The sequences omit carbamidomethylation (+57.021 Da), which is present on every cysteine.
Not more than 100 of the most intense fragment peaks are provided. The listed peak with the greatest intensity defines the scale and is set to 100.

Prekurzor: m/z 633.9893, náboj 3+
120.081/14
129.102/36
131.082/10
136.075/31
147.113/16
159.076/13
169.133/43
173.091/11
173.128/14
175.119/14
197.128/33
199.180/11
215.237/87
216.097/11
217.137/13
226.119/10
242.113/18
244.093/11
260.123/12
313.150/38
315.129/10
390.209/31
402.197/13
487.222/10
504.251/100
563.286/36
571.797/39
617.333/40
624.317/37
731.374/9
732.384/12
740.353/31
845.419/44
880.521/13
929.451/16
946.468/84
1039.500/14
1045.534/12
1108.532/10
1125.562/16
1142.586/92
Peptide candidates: {"SATAAGEGLPVTNNINTGGR": 0.99}
Mods: none | Chemical formula: C77H130N26O30 | Theoretical neutral mass: 1898.9446 Da | Matched intensity: 70% | Cleavages seen: 12 of 19 | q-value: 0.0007 | Observed mass: 1898.946 Da
Peak assignments:
y1 175.119
y4 390.209
y5 504.251
y6 617.333
y7 731.374
y8 845.419
y9 946.468
y10 1045.534
y11 1142.586
y11(2+) 571.797
b2 159.076
b3 260.123
b5 402.197
y5-NH3 487.222
y11-NH3 1125.562
y11-NH3(2+) 563.286
b3-H2O 242.113
b4-H2O 313.150
b9-H2O 740.353
a2 131.082
PV-CO internal 169.133
AT internal 173.091
PV internal 197.128
TN internal 216.097
GEG internal 244.093
AGEG internal 315.129

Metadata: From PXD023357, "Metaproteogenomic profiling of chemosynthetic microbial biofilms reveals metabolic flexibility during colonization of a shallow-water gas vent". Sample conditions: organism: microbial mat metagenome (Epsilon- and Gammaproteobacteria); material: filamentous microbial biofilm; setting: shallow-water marine gas vent, about 3 m depth; extract: total protein, Laemmli buffer and urea, in-gel trypsin digest; method: label-free nanoLC-MS/MS, C18, Q Exactive HF, data-dependent acquisition. Proteins were cut into peptides with trypsin.